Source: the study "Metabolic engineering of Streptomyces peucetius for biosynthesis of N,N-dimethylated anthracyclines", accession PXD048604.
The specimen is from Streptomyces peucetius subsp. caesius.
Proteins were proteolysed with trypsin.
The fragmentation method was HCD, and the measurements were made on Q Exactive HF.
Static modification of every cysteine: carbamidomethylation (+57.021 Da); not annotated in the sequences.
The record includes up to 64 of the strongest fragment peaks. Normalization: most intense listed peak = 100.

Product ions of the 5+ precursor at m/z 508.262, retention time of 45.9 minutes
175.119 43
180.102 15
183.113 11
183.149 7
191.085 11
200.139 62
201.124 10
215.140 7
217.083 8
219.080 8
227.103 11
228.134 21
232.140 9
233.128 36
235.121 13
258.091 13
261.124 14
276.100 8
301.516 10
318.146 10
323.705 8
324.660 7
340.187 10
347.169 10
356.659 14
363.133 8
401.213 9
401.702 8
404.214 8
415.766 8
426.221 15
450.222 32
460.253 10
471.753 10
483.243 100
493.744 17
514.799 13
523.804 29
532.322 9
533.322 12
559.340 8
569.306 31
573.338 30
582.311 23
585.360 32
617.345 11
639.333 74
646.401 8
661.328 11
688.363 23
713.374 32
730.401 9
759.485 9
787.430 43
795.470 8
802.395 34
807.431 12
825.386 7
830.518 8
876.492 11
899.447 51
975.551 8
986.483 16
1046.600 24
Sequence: ALKPHLLGSEVMGSMSPYGVGGGHR (prob. 90%)
Mods: none | Chemical formula: C110H177N33O32S2 | Matched intensity: 53% | Bonds covered: 11 of 24 | Order not shown by the fragments: A1-G8, S9-E10, M12-M15, G22-H24
Labelled peaks: {"y1": 175.119, "internal SM-CO": 191.085, "internal SE": 217.083, "internal SM": 219.080, "internal PY-CO": 233.128, "internal PH": 235.121, "internal MGS-H2O": 258.091, "internal PY": 261.124, "internal MGS": 276.100, "internal PYG": 318.146, "internal GSMS": 363.133, "y8²⁺": 401.702, "b8²⁺": 415.766, "y4": 426.221, "y5": 483.243, "y10²⁺": 493.744, "b10-H2O²⁺": 514.799, "b10²⁺": 523.804, "b11²⁺": 573.338, "y6": 582.311, "y7": 639.333, "y8": 802.395, "b8": 830.518, "y9": 899.447, "y10": 986.483, "b10": 1046.600}